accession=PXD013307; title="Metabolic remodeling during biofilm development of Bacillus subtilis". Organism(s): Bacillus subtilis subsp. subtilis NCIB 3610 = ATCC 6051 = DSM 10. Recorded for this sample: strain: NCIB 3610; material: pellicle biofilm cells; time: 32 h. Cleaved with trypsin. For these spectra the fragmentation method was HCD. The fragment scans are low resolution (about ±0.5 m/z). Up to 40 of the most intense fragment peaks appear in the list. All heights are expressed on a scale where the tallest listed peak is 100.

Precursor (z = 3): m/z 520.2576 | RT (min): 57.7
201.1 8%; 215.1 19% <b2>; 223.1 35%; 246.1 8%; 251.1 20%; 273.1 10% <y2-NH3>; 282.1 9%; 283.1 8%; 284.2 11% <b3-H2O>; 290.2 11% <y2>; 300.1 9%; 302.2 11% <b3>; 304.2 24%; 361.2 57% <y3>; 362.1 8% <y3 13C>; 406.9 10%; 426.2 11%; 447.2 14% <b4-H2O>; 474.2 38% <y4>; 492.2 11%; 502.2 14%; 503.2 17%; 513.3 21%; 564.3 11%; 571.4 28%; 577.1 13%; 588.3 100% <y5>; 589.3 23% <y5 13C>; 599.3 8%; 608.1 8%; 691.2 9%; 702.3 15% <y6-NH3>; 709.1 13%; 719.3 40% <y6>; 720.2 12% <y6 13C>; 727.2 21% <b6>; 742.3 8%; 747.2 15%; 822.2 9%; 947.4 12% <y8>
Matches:
1) TLSYFDIMNLADR 99%
Chemical formula: C69H107N17O22S; Mass error: +0.8 ppm; Share of listed intensity explained: 55%; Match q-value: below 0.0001; Protein: Cephalosporin-C deacetylase (cah, P94388); Residues: 244-256; Taxon: Bacillus subtilis; Precursor neutral mass: 1557.751 Da; Residues whose order the peaks leave open: T1-L2, Y4-F5, D12-R13